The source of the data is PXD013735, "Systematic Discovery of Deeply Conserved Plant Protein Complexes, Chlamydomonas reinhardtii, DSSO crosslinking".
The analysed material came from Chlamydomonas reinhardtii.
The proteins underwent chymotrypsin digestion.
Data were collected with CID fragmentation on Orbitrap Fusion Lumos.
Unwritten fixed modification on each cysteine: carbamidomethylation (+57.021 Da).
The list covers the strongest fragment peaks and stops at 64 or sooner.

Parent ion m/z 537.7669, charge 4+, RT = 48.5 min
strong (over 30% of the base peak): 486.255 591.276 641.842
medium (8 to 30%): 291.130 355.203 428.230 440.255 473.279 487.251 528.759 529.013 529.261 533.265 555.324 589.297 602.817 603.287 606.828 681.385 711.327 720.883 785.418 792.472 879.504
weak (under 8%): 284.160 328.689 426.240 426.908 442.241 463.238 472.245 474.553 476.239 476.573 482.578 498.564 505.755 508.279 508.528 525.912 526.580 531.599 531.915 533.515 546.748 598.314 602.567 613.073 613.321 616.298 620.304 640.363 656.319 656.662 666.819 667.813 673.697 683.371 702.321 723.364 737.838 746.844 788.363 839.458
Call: RDLGITASELQHGDGM(ox)RIY (0.90)
Modifications: oxidation on M16
Calculated mass: 2147.0430 Da
Intensity explained: 19%
Backbone bonds with an ion: 7 of 18
Protein's organism: Chlamydomonas reinhardtii
Observed mass: 2147.038 Da
Order not shown by the fragments: R1-G4, Q11-Y19
Fragment assignments: 328.689 b6^2+, 355.203 b7-18^2+, 442.241 b4, 463.238 b9-18^2+, 472.245 b9^2+, 474.553 y12^3+, 531.915 y14^3+, 533.265 p-18^4+, 533.515 p-17^4+, 546.748 y9^2+, 555.324 b5, 603.287 y10^2+, 667.813 y11^2+, 702.321 y12-18^2+, 711.327 y12^2+, 737.838 y13-18^2+, 746.844 y13^2+, 788.363 y14-18^2+